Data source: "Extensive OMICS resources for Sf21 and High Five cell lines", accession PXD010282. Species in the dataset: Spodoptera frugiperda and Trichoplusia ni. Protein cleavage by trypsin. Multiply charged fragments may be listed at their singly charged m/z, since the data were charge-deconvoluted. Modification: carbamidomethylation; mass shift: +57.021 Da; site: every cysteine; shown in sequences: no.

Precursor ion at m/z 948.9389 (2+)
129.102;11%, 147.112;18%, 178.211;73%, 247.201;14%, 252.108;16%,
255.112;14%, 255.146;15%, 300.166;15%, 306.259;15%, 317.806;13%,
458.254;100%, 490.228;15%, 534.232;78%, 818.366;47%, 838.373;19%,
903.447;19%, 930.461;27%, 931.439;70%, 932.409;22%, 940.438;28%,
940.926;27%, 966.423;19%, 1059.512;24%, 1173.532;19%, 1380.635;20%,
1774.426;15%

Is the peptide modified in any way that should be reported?
No, nothing to report.

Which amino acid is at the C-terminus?
K, that is, lysine.

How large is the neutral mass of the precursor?
In daltons, 1895.863, from (m/z − 1.00728) × 2.

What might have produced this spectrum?
DRFDHFLQNSFNNDK
Certainty: 0.99

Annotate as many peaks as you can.
b4 534.232, b7 931.439, b6 818.366, precursor-NH3++ 940.438, b8 1059.512, y7 838.373, a7 903.447, y8 966.423, b9 1173.532, y1 147.112, y4 490.228, b2-NH3 255.112, y1-H2O 129.102

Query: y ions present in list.
y1, y4, y7 and y8.

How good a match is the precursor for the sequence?
We calculate m/z 948.9348, so the error is +4.3 ppm.

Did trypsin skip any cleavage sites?
Number missed: 1, directly after R2.